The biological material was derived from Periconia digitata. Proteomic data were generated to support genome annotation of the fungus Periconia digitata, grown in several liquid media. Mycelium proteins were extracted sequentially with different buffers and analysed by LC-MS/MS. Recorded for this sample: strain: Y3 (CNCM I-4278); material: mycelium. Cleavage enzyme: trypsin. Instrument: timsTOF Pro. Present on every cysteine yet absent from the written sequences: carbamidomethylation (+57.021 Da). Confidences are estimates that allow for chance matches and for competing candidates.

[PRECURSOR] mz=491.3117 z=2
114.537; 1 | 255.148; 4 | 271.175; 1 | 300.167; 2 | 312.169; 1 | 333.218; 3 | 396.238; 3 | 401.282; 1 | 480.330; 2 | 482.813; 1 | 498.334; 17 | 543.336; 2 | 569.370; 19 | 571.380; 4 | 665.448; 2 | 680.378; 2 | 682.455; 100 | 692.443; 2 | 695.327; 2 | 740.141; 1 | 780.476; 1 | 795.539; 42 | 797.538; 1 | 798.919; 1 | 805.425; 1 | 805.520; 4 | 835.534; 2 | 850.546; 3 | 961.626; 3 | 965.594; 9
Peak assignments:
401.282 y3
498.334 y4
569.370 y5
682.455 y6
795.539 y7
300.167 b2
271.175 y2-NH3
333.218 y6-NH3 2+
Hits:
1. WLLAPIIR (0.99)
PTMs: none | Calculated monoisotopic mass: 980.6171 Da | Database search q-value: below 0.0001 | From protein: Saccharopine dehydrogenase NADP binding domain-containing protein (PDIGIT_LOCUS7804, A0A9W4UGS8) | Taxon: Periconia digitata | Order not shown by the fragments: I6-R8